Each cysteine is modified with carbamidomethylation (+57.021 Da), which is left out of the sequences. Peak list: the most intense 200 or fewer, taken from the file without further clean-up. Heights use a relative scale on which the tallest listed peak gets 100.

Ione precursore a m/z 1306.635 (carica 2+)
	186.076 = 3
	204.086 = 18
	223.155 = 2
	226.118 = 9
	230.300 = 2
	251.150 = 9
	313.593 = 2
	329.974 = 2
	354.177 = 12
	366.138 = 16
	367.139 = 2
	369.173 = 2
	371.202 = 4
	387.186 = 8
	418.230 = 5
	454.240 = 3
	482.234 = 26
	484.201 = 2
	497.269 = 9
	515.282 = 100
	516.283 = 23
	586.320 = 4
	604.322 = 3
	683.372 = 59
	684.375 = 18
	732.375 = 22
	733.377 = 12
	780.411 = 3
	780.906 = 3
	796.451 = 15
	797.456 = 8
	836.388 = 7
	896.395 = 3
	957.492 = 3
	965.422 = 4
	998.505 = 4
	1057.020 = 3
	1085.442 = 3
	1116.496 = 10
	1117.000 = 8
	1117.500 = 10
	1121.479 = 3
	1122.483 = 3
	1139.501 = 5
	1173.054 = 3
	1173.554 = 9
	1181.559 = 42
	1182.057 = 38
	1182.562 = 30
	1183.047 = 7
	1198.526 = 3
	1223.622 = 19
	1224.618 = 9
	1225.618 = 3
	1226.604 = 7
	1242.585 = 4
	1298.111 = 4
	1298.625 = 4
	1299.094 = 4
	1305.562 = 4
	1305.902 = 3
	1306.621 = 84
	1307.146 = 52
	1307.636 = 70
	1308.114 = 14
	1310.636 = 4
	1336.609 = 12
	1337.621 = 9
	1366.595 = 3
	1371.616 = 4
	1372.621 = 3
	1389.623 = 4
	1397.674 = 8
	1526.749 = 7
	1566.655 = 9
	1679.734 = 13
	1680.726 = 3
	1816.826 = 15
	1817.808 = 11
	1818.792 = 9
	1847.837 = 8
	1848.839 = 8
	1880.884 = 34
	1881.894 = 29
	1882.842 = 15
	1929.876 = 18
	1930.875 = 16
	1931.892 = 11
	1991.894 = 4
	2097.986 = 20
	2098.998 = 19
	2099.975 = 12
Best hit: IHPQQQPQEESSPQSDIPAPPSSK - firm, 99%
Formula: C111H174N32O41; Backbone bonds with an ion: 14 of 23; Observed mass: 2611.255 Da; Residues the ladder does not order: I1-H2, P3-Q5, P7-Q8, P13-Q14, S15-D16, P21-K24
Peak identities: y5 (515.282) | y7 (683.372) | y22++ (1181.559) | y22++ isotope (1182.057) | y18 (1880.884) | y22++ 2nd isotope (1182.562) | y18 isotope (1881.894) | int PQQQ (482.234) | y5 isotope (516.283) | b6 (732.375) | b19 (2097.986) | y12 (1223.622) | b19 isotope (2098.998) | y7 isotope (684.375) | b17 (1929.876) | b17 isotope (1930.875) | b16 (1816.826) | y8 (796.451) | int PQQ (354.177) | b6 isotope (733.377) | b17 2nd isotope (1931.892) | b2 (251.150) | int PQ (226.118) | y12 isotope (1224.618) | y5-H2O (497.269) | y14 (1397.674) | y8 isotope (797.456) | y15 (1526.749) | y4 (418.230) | y6 (586.320) | precursor-NH3++ (1298.111) | b12 (1389.623) | y19-NH3 (1991.894) | b12-H2O (1371.616) | y13 (1310.636) | y10 (998.505) | b10-NH3 (1198.526) | b5 (604.322) | b8 (957.492) | y12 2nd isotope (1225.618) | b12-H2O isotope (1372.621) | y22-NH3++ (1173.054) | int PQEE (484.201) | a2 (223.155)

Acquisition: The origin of the sample is Homo sapiens. Sample conditions: material: extracellular vesicles from monocyte-derived macrophages. Digestion enzyme: trypsin. Fragmentation was carried out by HCD.